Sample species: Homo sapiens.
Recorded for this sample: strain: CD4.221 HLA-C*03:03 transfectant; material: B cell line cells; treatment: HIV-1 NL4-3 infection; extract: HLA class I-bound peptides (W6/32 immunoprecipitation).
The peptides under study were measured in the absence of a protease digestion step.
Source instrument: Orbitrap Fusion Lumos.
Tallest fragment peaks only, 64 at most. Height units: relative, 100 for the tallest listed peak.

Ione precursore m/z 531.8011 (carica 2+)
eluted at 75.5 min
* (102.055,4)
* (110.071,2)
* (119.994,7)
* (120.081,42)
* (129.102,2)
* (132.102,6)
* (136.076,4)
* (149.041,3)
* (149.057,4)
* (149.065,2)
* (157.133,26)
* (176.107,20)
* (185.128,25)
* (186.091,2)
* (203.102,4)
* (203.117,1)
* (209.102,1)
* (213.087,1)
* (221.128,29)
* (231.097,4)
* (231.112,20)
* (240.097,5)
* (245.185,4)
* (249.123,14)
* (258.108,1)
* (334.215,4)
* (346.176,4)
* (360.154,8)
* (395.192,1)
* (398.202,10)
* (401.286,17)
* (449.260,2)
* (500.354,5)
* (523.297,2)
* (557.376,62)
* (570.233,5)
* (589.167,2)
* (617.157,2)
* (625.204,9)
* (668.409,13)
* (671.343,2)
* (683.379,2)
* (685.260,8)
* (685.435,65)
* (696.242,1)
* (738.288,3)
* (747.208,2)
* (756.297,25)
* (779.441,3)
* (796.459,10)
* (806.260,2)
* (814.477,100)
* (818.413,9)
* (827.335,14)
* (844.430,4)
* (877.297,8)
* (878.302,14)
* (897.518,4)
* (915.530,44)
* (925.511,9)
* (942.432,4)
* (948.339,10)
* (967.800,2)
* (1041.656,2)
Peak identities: 814.477 is y7, 685.435 is y6, 557.376 is y5, 915.530 is y8, 120.081 is imm(F), 221.128 is a2, 231.112 is b2-H2O, 401.286 is y3, 249.123 is b2, 668.409 is y6-NH3, 796.459 is y7-H2O, 818.413 is b7, 360.154 is b3-H2O, 132.102 is y1, 500.354 is y4, 240.097 is int. EQ-H2O, 231.097 is int. TE, 245.185 is y2, 203.102 is int. TE-CO, 897.518 is y8-H2O, 102.055 is imm(E), 449.260 is y8-H2O++, 258.108 is int. EQ, 213.087 is int. TE-H2O
Best hit: FTEQGVRLL [99%]
Mods: none
Formula: C48H79N13O14
Precursor mass error: +0.7 ppm
Share of listed intensity explained: 65%
Backbone bonds with an ion: 8 of 8
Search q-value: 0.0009
Source protein: Cytochrome b5 reductase 4 (CYB5R4, Q7L1T6)
Position in protein: 498-506
Species: Homo sapiens